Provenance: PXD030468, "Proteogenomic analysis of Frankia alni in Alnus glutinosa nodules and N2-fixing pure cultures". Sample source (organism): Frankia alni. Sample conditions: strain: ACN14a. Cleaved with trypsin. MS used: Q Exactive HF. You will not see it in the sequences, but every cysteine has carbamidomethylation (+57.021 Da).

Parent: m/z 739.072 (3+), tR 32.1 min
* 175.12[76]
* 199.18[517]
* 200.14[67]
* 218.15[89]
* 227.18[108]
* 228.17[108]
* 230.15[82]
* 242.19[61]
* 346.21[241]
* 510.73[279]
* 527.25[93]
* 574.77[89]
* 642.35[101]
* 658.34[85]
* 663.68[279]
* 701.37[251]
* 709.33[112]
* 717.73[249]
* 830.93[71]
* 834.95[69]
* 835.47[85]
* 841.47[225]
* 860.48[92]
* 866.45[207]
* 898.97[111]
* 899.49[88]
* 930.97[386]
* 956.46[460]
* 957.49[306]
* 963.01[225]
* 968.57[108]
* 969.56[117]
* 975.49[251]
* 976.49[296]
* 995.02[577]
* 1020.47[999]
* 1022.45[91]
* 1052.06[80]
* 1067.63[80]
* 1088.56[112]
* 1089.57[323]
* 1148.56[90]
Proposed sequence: ILKEANLSVVKPVDTM(ox)DGAAK, probability 0.99
Modifications: oxidation on M16
Elemental formula: C96H167N25O32S
Explained intensity: 61%
Backbone bonds with an ion: 11 of 20
Species: Frankia alni
Annotation: y2 at 218.15, y4 at 346.21, y7 at 709.33, y10 at 1020.47, y10++ at 510.73, y11 at 1148.56, y16++ at 830.93, y17++ at 866.45, y18++ at 930.97, y19++ at 995.02, y19+++ at 663.68, y20+++ at 701.37, b2 at 227.18, b9 at 968.57, b10 at 1067.63, y2-H2O at 200.14, y18-CH4SO++ at 898.97, a2 at 199.18, precursor-CH4SO+++ at 717.73, internal-VK at 228.17, internal-LK at 242.19, b9 M+1 at 969.56